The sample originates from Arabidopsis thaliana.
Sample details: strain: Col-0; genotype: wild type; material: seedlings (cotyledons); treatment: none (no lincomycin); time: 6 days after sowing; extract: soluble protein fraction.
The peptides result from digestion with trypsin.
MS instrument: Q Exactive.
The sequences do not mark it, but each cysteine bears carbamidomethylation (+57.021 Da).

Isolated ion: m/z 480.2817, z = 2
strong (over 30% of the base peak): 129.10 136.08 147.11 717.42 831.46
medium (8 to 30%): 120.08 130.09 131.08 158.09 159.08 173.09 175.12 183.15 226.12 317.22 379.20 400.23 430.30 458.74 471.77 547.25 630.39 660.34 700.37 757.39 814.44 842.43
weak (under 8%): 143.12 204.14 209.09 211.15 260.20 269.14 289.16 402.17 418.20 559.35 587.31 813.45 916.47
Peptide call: KNSAELGLK
Certainty: very high, 99%
Competing matches: n/a
Modified residues: none | Chemical formula: C41H74N12O14 | Theoretical neutral mass: 958.5447 Da | Error: +4.3 ppm | Matched intensity: 62% | Protein match: Anaerobic nitrite reductase AHB1 (AHB1, O24520) | Organism: Arabidopsis thaliana
Interpreted peaks: 147.11 [y1+], 260.20 [y2+], 317.22 [y3+], 430.30 [y4+], 559.35 [y5+], 630.39 [y6+], 717.42 [y7+], 831.46 [y8+], 700.37 [b7+], 813.45 [b8+], 129.10 [y1-H2O+], 130.09 [y1-NH3+], 814.44 [y8-NH3+], 226.12 [b2-NH3+], 471.77 [p-NH3++], 131.08 [internal-SA-CO], 159.08 [internal-SA], 402.17 [internal-NSAE]